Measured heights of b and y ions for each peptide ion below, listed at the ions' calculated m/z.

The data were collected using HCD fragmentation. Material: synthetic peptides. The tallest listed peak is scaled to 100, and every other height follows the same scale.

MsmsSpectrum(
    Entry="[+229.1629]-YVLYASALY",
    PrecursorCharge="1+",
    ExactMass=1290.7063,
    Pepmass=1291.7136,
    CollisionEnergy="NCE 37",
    peaks={492.30: (100, "b2"), 605.39: (92, "b3"), 393.23: (85, "b1"), 768.45: (46, "b4"), 839.49: (29, "b5"), 926.52: (21, "b6"), 997.56: (4, "b7"), 1110.64: (1, "b8")}
)

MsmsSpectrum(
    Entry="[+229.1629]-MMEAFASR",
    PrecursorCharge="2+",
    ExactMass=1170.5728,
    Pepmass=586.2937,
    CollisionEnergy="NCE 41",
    peaks={175.12: (100, "y1"), 692.33: (61, "b4"), 621.29: (55, "b3"), 361.21: (22, "b1"), 551.29: (22, "y5"), 811.38: (20, "y7"), 839.40: (20, "b5"), 492.25: (17, "b2"), 262.15: (10, "y2"), 910.44: (7, "b6"), 480.26: (5, "y4"), 680.34: (5, "y6")}
)

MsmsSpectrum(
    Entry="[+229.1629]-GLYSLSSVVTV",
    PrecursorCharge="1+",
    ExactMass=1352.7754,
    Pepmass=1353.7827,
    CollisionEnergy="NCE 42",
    peaks={400.28: (100, "b2"), 287.19: (89, "b1"), 650.37: (80, "b4"), 563.34: (66, "b3"), 850.49: (34, "b6"), 763.46: (26, "b5"), 937.52: (15, "b7")}
)

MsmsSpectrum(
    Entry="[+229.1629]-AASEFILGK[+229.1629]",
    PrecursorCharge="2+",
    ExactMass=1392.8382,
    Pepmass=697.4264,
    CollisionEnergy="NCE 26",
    peaks={433.30: (100, "y2"), 546.38: (79, "y3"), 848.47: (79, "b6"), 961.56: (68, "b7"), 806.53: (60, "y5"), 588.32: (59, "b4"), 735.39: (54, "b5"), 301.21: (48, "b1"), 372.24: (48, "b2"), 659.47: (48, "y4"), 1093.65: (43, "y8"), 1022.61: (42, "y7"), 376.28: (28, "y1"), 459.28: (26, "b3"), 1018.58: (21, "b8"), 935.58: (13, "y6")}
)